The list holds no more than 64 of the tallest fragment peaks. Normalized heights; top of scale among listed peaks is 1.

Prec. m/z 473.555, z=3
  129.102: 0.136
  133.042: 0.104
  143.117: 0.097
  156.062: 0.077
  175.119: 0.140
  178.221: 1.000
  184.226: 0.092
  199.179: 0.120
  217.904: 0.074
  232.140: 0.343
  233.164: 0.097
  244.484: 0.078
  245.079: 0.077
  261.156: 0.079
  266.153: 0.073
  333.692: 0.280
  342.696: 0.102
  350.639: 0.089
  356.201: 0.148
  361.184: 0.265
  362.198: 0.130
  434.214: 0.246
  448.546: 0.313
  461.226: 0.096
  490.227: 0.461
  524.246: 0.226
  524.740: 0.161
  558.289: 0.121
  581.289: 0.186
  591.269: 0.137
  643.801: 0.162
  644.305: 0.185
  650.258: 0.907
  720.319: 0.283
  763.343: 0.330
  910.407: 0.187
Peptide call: EK[GG]HFLC[Carbamidomethyl]EEGR
ID confidence: 99%
Competing matches: -
Calculated monoisotopic mass: 1417.6408 Da
Explained intensity: 36%
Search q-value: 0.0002
Source protein: E3 ubiquitin-protein ligase ZNF598 (ZNF598, Q86UK7)
Protein positions: 237-246
Protein's organism: Homo sapiens
Observed mass: 1417.643 Da
Order not fixed by the main ion series: E1-H3
Fragment assignments: imm(C(cam)) = 133.042, y1 = 175.119, y2 = 232.140, y3 = 361.184, y4 = 490.227, y5 = 650.258, y6 = 763.343, y7 = 910.407

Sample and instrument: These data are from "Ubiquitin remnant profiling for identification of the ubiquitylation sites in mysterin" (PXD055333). Origin (species): Homo sapiens. Cleaved with trypsin. Run on Orbitrap Fusion Lumos, fragmented with HCD.